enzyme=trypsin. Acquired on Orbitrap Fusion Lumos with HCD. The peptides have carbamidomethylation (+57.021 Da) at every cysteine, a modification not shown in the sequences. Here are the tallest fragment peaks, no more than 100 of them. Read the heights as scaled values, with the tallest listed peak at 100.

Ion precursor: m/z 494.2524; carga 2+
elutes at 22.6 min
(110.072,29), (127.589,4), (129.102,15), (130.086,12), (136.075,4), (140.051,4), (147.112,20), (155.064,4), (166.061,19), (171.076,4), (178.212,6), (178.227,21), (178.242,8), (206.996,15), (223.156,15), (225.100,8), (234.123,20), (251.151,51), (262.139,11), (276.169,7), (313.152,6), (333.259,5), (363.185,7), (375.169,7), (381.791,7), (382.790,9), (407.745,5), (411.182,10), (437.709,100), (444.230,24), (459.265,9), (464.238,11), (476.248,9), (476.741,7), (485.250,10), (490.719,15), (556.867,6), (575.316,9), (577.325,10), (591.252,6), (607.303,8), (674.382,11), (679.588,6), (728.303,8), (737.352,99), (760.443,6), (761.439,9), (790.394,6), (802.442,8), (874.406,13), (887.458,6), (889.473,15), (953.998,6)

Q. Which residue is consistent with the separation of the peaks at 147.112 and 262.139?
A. Subtraction gives 115.027, which matches the residue mass of aspartate (D) (115.027).

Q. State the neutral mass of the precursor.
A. 986.490 Da; that is (m/z − 1.00728) times 2.

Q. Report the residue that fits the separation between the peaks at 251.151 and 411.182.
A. Gap 160.031: cysteine (C) with carbamidomethylation, residue mass 160.031.

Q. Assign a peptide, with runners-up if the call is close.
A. LHCLTTDK (secure, 99%)

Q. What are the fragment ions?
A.
110.07 → imm. H
129.10 → y1-H2O
130.09 → y1-NH3
147.11 → y1
223.16 → a2
251.15 → b2
262.14 → y2
363.19 → y3
375.17 → CLT internal
411.18 → b3
437.71 → y7^2+
464.24 → y4
485.25 → precursor-H2O^2+
577.33 → y5
607.30 → b5-H2O
737.35 → y6
874.41 → y7

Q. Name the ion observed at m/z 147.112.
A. Peak at m/z 147.112, assigned y1: the last residue (K), charge 1+.

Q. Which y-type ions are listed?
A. y1, y2, y3, y4, y5, y6 and y7.

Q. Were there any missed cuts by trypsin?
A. Count: 0.